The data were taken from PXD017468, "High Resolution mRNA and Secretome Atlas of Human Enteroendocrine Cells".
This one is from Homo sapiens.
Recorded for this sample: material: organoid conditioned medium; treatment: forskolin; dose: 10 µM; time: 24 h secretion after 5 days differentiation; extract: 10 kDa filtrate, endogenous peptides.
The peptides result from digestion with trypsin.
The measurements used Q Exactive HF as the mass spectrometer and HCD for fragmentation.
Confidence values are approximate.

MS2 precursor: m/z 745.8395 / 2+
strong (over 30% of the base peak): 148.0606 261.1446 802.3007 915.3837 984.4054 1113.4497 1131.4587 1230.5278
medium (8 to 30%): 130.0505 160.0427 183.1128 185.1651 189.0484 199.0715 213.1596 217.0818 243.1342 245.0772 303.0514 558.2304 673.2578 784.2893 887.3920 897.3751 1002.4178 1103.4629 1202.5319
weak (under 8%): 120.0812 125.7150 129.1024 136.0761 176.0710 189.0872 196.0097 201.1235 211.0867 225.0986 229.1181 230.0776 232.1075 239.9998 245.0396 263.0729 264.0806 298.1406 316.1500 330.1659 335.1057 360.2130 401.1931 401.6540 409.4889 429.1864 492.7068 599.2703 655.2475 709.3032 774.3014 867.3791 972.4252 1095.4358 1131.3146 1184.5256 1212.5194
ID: HSGFEDELSEVLE
Certainty: 99%
Monoisotopic mass: 1489.6573 Da
Error: +4.8 ppm
Matched intensity: 87%
Cleavages seen: 10 of 12
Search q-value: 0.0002
Protein match: Chromogranin-A (CHGA, P10645)
Species: Homo sapiens
Observed mass: 1489.664 Da
Termini: one end was not made by the enzyme
Explained peaks: y1 at 148.0606; y2 at 261.1446; y3 at 360.2130; b2 at 225.0986; b4 at 429.1864; b5 at 558.2304; b6 at 673.2578; b7 at 802.3007; b7++ at 401.6540; b8 at 915.3837; b9 at 1002.4178; b10 at 1131.4587; b11 at 1230.5278; y1-H2O at 130.0505; y2-H2O at 243.1342; b6-H2O at 655.2475; b7-H2O at 784.2893; b8-H2O at 897.3751; b9-H2O at 984.4054; b9-H2O++ at 492.7068; b10-H2O at 1113.4497; b11-H2O at 1212.5194; a4 at 401.1931; a7 at 774.3014; a8 at 887.3920; a10 at 1103.4629; a11 at 1202.5319; internal LS-H2O at 183.1128; internal VL-CO at 185.1651; internal SE-CO at 189.0872; internal SE-H2O at 199.0715; internal LS at 201.1235; internal VL at 213.1596; internal SE at 217.0818; internal EV at 229.1181; internal ED at 245.0772; internal SEV-H2O at 298.1406; internal SEV at 316.1500; internal ELS at 330.1659; imm. F at 120.0812